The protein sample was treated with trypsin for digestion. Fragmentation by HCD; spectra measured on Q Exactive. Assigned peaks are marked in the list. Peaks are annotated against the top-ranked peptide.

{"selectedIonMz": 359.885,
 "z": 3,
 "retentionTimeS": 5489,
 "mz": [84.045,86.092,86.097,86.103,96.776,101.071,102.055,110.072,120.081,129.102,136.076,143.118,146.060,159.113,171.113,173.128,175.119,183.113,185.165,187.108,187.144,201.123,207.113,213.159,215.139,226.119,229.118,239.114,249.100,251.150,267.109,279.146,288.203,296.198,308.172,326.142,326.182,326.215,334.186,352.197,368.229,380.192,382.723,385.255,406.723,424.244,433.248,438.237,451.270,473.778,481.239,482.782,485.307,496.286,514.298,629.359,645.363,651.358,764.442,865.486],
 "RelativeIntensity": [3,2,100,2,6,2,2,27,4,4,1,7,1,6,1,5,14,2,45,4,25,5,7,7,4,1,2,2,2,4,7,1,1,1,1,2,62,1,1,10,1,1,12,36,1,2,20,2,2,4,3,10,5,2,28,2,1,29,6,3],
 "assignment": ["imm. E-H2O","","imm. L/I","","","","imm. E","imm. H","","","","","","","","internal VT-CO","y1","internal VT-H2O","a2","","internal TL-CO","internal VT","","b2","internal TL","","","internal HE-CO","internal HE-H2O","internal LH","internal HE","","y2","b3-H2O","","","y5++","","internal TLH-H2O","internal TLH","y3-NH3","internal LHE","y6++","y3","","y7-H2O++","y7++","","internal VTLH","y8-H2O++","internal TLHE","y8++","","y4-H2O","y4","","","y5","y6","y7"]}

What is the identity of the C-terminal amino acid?
It is arginine (R).

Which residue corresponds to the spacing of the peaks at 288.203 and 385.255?
The gap is 97.052, which matches proline (P), residue mass 97.053.

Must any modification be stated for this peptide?
None to report.

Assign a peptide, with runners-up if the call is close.
LVTLHEPIR [high, 99%]

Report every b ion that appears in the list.
b2.